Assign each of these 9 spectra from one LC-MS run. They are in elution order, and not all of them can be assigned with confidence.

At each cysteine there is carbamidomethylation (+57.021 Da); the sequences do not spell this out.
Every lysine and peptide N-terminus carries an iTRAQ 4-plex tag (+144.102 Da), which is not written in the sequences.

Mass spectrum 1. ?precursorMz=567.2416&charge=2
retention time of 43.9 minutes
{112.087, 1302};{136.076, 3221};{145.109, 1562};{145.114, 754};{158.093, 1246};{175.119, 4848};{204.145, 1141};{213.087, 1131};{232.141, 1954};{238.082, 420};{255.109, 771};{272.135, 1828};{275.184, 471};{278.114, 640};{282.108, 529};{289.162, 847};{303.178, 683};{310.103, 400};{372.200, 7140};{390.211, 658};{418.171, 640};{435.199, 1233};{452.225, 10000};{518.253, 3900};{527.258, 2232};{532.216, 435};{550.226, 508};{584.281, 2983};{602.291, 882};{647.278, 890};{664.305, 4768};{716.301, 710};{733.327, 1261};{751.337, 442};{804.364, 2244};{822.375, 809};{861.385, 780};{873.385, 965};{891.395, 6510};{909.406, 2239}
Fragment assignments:
* 112.087 = imm. R-NH3
* 136.076 = imm. Y
* 145.109 = tag ion
* 158.093 = y1-NH3
* 175.119 = y1
* 204.145 = a1
* 213.087 = int. PD
* 232.141 = b1
* 272.135 = y2-NH3
* 275.184 = a2
* 278.114 = int. YN
* 289.162 = y2
* 303.178 = b2
* 372.200 = b3-H3PO4
* 435.199 = y3-NH3
* 452.225 = y3
* 518.253 = p-H3PO4^2
* 550.226 = y4-NH3
* 584.281 = b5-H3PO4
* 647.278 = y5-NH3
* 664.305 = y5
* 733.327 = y6-H3PO4
* 804.364 = y7-H3PO4
* 861.385 = b7-H3PO4
Plausible peptides:
- SAS[+79.9663]PDYNR 0.99
Modifications: phosphorylation on S3 | Error: +1.3 ppm | Explained intensity: 74% | Bond coverage: 6 of 7 | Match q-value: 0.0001

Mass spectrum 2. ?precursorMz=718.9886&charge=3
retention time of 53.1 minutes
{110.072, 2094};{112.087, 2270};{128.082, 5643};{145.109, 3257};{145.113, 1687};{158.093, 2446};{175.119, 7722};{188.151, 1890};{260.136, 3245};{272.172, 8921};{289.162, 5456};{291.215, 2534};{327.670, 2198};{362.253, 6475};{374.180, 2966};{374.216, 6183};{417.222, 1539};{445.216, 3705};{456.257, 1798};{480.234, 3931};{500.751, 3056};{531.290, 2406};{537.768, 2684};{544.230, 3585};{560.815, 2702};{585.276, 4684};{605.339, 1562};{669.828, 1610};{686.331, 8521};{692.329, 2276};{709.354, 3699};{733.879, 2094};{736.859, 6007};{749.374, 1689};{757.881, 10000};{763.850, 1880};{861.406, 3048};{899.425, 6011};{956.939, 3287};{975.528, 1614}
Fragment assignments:
* 112.087 = imm. R-NH3
* 145.109 = tag ion
* 158.093 = y1-NH3
* 175.119 = y1
* 260.136 = b1
* 289.162 = y3
* 374.180 = b3
* 417.222 = a4
* 445.216 = b4
* 531.290 = y5
* 537.768 = y11^2
* 585.276 = b6-H3PO4
* 686.331 = p-H3PO4^3
* 736.859 = y15^2
* 763.850 = b16-H3PO4^2
* 861.406 = y9
* 899.425 = y20-H3PO4^2
Plausible peptides:
- DGGAAS[+79.9663]PATEGRGGSEIEGGR 0.90
Modifications: phosphorylation on S6 | Error: -1.0 ppm | Explained intensity: 46% | Bond coverage: 9 of 20 | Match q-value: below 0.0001

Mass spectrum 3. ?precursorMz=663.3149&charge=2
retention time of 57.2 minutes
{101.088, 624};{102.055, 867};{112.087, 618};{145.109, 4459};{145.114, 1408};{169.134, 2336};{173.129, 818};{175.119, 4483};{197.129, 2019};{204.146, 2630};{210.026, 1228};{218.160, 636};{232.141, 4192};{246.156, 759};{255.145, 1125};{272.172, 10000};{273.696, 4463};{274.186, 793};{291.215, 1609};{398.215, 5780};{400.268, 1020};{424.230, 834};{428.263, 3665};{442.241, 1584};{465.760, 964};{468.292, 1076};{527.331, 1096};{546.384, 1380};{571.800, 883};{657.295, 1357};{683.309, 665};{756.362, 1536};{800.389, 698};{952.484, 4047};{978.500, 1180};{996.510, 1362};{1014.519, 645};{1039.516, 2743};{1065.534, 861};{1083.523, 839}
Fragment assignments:
* 112.087 = imm. R-NH3
* 145.109 = tag ion
* 169.134 = int. PV-CO
* 175.119 = y1
* 197.129 = int. PV
* 204.146 = a1
* 232.141 = b1
* 255.145 = y2-NH3
* 272.172 = y2
* 400.268 = a3
* 428.263 = b3
* 442.241 = y4-H3PO4
* 527.331 = b4
* 800.389 = y8-H3PO4
* 996.510 = y10-H3PO4
Plausible peptides:
- SPVVSGDTS[+79.9663]PR 0.85
- SPVVSGDT[+79.9663]SPR 0.10
Modifications: phosphorylation on S9 | Error: +0.5 ppm | Explained intensity: 52% | Bond coverage: 5 of 10

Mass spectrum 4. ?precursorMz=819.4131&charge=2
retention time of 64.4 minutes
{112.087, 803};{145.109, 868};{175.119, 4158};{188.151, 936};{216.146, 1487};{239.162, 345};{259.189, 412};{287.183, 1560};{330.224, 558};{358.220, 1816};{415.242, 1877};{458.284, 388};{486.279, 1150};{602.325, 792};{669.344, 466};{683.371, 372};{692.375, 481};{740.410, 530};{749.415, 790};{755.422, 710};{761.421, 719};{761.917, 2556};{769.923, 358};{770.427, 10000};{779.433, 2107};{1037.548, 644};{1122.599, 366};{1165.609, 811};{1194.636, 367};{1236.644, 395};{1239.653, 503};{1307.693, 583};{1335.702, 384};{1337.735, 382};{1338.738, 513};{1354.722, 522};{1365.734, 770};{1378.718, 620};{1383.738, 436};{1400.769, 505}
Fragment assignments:
* 112.087 = imm. R-NH3
* 145.109 = tag ion
* 175.119 = y1
* 188.151 = a1
* 216.146 = b1
* 259.189 = a2
* 287.183 = b2
* 330.224 = a3
* 358.220 = b3
* 415.242 = b4
* 458.284 = a5
* 486.279 = b5
* 602.325 = y5
* 669.344 = b8-H3PO4
* 683.371 = b14-H3PO4^2
* 740.410 = y6-H2O
* 770.427 = p-H3PO4^2
* 1365.734 = b14-H3PO4
Plausible peptides:
- AAAGAGGS[+79.9663]LRAQVER 0.99
Modifications: phosphorylation on S8 | Error: -3.2 ppm | Explained intensity: 66% | Bond coverage: 7 of 14 | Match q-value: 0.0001

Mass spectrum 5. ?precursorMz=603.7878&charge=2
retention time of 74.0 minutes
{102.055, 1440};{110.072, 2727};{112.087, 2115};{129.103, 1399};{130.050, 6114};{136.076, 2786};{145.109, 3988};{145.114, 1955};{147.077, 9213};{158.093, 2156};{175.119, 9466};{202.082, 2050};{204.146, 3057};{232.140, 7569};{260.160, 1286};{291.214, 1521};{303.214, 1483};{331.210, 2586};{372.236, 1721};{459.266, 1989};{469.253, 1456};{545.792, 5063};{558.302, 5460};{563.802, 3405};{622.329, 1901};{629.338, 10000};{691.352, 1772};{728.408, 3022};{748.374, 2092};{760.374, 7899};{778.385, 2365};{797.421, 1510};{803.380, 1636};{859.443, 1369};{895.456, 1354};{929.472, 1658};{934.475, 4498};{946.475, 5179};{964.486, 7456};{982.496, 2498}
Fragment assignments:
* 112.087 = imm. R-NH3
* 136.076 = imm. Y
* 145.109 = tag ion
* 158.093 = y1-NH3
* 175.119 = y1
* 204.146 = a1
* 232.140 = b1
* 303.214 = a2
* 331.210 = b2
* 459.266 = y4
* 622.329 = y5
* 691.352 = y6-H3PO4
* 778.385 = y7-H3PO4
* 934.475 = b8-H3PO4
Plausible peptides:
- SVSS[+79.9663]YGNIR 0.90
- SVS[+79.9663]SYGNIR 0.05
Modifications: phosphorylation on S4 | Error: +3.9 ppm | Explained intensity: 35% | Bond coverage: 5 of 8

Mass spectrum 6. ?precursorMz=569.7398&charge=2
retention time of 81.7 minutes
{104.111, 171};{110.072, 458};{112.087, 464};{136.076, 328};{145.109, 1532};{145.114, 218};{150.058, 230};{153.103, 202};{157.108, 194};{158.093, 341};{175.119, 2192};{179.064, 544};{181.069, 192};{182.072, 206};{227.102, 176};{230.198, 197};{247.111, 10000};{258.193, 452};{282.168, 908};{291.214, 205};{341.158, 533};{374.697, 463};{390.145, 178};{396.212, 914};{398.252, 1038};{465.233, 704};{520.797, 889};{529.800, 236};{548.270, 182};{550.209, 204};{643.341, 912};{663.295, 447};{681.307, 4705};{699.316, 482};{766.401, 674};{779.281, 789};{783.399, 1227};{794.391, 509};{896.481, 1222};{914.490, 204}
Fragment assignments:
* 110.072 = imm. H
* 145.109 = tag ion
* 150.058 = y1
* 247.111 = y2
* 282.168 = b1
* 341.158 = b5-H3PO4^2
* 390.145 = b5^2
* 396.212 = b2
* 465.233 = b3-H3PO4
* 681.307 = b5-H3PO4
* 779.281 = b5
* 794.391 = b6-H3PO4
Plausible peptides:
- HNS[+79.9663]TDLPM 0.80
- HNST[+79.9663]DLPM 0.15

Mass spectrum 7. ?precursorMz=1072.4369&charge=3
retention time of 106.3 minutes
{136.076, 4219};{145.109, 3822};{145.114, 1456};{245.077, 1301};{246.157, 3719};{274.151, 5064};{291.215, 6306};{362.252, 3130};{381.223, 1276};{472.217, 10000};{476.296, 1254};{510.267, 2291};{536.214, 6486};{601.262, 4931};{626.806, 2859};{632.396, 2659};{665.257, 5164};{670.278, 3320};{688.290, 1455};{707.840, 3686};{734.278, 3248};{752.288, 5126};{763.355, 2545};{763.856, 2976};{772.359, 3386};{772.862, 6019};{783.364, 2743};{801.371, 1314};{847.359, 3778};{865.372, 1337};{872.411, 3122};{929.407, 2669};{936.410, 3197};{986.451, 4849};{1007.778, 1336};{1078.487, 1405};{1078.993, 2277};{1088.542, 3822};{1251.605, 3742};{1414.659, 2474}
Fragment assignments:
* 136.076 = imm. Y
* 145.109 = tag ion
* 245.077 = int. DE
* 246.157 = a1
* 274.151 = b1
* 291.215 = y1
* 362.252 = y2
* 381.223 = y5^2
* 472.217 = b3-CH4SO
* 476.296 = y3
* 510.267 = y7^2
* 536.214 = b3
* 601.262 = b4-CH4SO
* 632.396 = y4
* 665.257 = b4
* 688.290 = b5-CH4SO
* 707.840 = y10-H3PO4^2
* 734.278 = b5-H2O
* 752.288 = b5
* 772.359 = y11-H3PO4^2
* 772.862 = y11-H3PO4^2 isotope
* 801.371 = b6-CH4SO
* 847.359 = b6-H2O
* 865.372 = b6
* 872.411 = b7-CH4SO
* 936.410 = b7
* 986.451 = b8-CH4SO
* 1088.542 = y8-H3PO4
* 1251.605 = y9-H3PO4
Plausible peptides:
- EM[+15.9949]DESLANLS[+79.9663]EDEYYS[+79.9663]EEERNAK 0.99
Modifications: oxidation on M2, phosphorylation on S10 and phosphorylation on S16 | Error: +2.2 ppm | Explained intensity: 81% | Bond coverage: 12 of 22

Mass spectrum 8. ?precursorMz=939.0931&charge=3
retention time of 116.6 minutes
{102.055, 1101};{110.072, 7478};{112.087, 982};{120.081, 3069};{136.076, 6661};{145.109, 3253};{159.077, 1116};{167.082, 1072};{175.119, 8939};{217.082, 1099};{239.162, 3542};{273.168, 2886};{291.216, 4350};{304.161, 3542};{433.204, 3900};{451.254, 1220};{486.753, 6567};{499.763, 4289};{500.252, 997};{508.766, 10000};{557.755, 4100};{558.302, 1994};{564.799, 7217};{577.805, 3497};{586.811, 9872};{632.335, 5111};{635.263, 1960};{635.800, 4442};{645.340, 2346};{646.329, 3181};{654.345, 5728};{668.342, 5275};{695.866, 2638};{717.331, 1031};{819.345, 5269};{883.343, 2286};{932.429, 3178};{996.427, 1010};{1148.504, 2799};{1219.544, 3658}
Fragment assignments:
* 102.055 = imm. E
* 112.087 = imm. R-NH3
* 136.076 = imm. Y
* 145.109 = tag ion
* 159.077 = int. AS
* 175.119 = y1
* 217.082 = int. SE
* 273.168 = b1
* 304.161 = y2
* 433.204 = y3
* 451.254 = b6-H3PO4^2
* 508.766 = b7-H3PO4^2
* 557.755 = b7^2
* 558.302 = b8-H3PO4^2
* 586.811 = b9-H3PO4^2
* 635.263 = y5
* 635.800 = b9^2
* 668.342 = b10-H3PO4^2
* 717.331 = b10^2
* 819.345 = y7-CH4SO
* 883.343 = y7
* 932.429 = y8-CH4SO
* 996.427 = y8
* 1148.504 = y10-CH4SO
* 1219.544 = y11-CH4SO
Plausible peptides:
- QTS[+79.9663]KGEDVGYVASEITM[+15.9949]SDEER 0.55
- QT[+79.9663]SKGEDVGYVASEITM[+15.9949]SDEER 0.45

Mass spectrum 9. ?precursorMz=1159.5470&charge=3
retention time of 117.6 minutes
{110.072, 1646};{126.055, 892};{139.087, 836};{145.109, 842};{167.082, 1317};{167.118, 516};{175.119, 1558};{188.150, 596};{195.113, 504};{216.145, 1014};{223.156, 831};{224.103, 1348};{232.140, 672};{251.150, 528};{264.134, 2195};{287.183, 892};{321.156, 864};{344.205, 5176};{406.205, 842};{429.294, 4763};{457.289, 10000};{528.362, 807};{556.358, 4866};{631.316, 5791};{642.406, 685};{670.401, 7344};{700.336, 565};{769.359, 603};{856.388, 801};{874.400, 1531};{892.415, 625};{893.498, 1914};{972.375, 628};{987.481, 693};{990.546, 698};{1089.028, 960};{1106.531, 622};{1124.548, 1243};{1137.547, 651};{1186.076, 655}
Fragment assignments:
* 110.072 = imm. H
* 145.109 = tag ion
* 167.118 = int. PP-CO
* 175.119 = y1
* 188.150 = a1
* 195.113 = int. PP
* 216.145 = b1
* 223.156 = int. IH-CO
* 232.140 = y2
* 251.150 = int. IH
* 287.183 = b2
* 344.205 = b3
* 406.205 = y4
* 429.294 = a4
* 457.289 = b4
* 528.362 = a5
* 556.358 = b5
* 631.316 = y6
* 642.406 = a6
* 670.401 = b6
* 700.336 = y7-H3PO4
* 874.400 = y9-H3PO4
* 893.498 = b9-H3PO4
* 972.375 = y9
* 987.481 = y10-H3PO4
* 990.546 = b10-H3PO4
* 1124.548 = y11-H3PO4
Plausible peptides:
- AAGLVNPGS[+79.9663]PPPPTQQNQYIHISSS[+79.9663]PQSSGR 0.90
Modifications: phosphorylation on S9 and phosphorylation on S25 | Error: +4.2 ppm | Explained intensity: 82% | Bond coverage: 11 of 30

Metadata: The specimen is from Mus musculus. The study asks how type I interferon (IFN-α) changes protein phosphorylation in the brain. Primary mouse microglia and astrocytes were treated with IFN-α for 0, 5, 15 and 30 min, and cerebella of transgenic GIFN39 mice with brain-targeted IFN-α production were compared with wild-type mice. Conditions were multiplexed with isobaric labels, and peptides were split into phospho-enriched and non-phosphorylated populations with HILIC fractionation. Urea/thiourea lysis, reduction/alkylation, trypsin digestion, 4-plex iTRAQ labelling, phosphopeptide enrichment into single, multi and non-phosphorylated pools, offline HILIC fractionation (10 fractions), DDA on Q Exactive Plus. Conditions of this sample: material: primary astrocytes; extract: singly phosphorylated peptides; fraction: 2. Peptides were produced with trypsin as the protease.